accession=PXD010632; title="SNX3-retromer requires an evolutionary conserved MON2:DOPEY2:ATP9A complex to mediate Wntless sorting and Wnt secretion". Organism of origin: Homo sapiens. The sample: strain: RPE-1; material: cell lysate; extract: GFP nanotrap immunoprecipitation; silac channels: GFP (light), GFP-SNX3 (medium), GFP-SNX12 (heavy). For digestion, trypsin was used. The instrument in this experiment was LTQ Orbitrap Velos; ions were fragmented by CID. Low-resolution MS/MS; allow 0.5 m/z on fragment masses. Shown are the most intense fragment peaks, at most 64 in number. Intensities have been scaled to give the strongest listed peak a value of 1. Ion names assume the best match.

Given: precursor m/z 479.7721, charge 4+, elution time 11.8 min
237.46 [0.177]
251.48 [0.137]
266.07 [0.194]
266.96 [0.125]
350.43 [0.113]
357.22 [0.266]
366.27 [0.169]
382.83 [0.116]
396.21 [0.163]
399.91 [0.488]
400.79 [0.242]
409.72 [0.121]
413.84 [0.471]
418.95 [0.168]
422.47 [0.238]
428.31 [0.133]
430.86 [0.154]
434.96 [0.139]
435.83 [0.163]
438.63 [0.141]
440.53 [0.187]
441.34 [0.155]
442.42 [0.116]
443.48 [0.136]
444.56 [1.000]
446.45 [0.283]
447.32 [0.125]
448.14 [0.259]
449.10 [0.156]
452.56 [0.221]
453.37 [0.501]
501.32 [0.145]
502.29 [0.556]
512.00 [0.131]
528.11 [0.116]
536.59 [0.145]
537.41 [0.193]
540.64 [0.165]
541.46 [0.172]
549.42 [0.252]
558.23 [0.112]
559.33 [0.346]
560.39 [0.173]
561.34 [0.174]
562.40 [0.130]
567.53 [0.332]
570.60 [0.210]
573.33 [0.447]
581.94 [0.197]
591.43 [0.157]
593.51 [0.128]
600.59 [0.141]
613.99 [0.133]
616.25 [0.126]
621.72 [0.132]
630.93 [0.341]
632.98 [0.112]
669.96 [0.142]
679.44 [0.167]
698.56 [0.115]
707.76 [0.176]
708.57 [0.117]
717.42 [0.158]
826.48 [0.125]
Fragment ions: 266.07 b(2) | 366.27 y(3) | 413.84 b(8)^2 | 453.37 y(13)^3 | 502.29 y(4) or b(4) | 559.33 b(5) | 560.39 b(5) isotope | 616.25 y(5) | 630.93 y(12)^2 | 679.44 y(13)^2 | 707.76 y(14)^2 or b(14)^2 | 717.42 y(6) | 826.48 b(8)
Candidate sequences:
- VR[Label:13C(6)15N(4)]VHGPGIQSGTTNK[Label:13C(6)15N(2)]PNK[Label:13C(6)15N(2)] (99%)
PTMs: a heavy SILAC label on R2, a heavy SILAC label on K15 and a heavy SILAC label on K18; Chemical formula: C62[13C]18H136N20[15N]8O25; Share of listed intensity explained: 26%; Backbone bonds with an ion: 7 of 17; Protein's organism: Homo sapiens; Observed mass: 1915.059 Da; Residues the ladder does not order: V1-R2, V3-G5, G7-I8, Q9-T12, N14-K15, P16-K18